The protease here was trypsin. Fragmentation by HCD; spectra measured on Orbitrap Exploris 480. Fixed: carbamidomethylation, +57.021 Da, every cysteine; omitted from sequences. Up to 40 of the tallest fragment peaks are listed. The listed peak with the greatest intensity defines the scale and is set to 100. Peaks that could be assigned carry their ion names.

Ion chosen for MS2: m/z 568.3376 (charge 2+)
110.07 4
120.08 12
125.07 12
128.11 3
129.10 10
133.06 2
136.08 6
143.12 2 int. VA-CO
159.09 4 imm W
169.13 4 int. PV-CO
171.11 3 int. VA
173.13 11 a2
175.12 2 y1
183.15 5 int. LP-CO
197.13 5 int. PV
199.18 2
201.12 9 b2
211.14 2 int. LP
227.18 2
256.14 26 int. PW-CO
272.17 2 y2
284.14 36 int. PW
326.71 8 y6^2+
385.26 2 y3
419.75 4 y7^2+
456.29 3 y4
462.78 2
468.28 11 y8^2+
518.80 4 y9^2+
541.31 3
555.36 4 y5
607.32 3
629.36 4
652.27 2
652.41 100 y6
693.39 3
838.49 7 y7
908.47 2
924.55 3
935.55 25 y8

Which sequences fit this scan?
VTPWPVALPR - 99%

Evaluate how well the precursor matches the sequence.
The computed m/z is 568.3348; the error is therefore +5.0 ppm.

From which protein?
Fibulin-2 (Fbln2, P37889), residues 238 to 247.